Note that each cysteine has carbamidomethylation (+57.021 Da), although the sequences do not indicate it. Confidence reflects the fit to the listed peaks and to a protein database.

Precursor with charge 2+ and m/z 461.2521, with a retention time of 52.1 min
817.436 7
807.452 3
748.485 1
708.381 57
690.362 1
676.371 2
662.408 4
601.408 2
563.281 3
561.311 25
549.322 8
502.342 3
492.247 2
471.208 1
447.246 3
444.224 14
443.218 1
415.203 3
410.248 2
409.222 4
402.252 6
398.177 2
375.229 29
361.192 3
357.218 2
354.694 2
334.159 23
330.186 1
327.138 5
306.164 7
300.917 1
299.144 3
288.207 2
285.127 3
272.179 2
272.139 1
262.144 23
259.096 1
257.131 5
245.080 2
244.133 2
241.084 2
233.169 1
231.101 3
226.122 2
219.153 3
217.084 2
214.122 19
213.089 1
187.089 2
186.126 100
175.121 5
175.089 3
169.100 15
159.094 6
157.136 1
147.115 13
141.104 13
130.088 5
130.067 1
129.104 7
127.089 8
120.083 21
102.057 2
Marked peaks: 147.115 [y1], 262.144 [y2], 375.229 [y3], 561.311 [y4], 708.381 [y5], 354.694 [y5++], 807.452 [y6], 214.122 [b2], 361.192 [b3], 129.104 [y1-H2O], 130.088 [y1-NH3], 244.133 [y2-H2O], 357.218 [y3-H2O], 186.126 [a2], 306.164 [internal FW-CO], 334.159 [internal FW], 415.203 [internal WLD], 447.246 [internal FWL], 120.083 [immonium F], 159.094 [immonium W]
Assignment: NVFWLDK [very strong, 99%]
Modified residues: none | Calculated monoisotopic mass: 920.4756 Da | Precursor error: +15.2 ppm | Matched intensity: 69% | Protein's organism: Brochothrix thermosphacta | Precursor neutral mass: 920.490 Da

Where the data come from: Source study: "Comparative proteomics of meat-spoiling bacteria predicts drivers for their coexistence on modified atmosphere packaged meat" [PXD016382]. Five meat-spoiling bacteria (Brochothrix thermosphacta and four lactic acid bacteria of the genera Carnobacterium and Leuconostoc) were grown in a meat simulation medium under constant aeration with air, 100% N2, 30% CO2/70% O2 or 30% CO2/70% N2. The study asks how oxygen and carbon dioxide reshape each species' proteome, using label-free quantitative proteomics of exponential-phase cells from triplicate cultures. Conditions of this sample: material: bacterial cells; medium: meat simulation medium; time: exponential growth phase. Peptides were produced with trypsin as the protease. Instrument and fragmentation method: Q Exactive HF-X, HCD.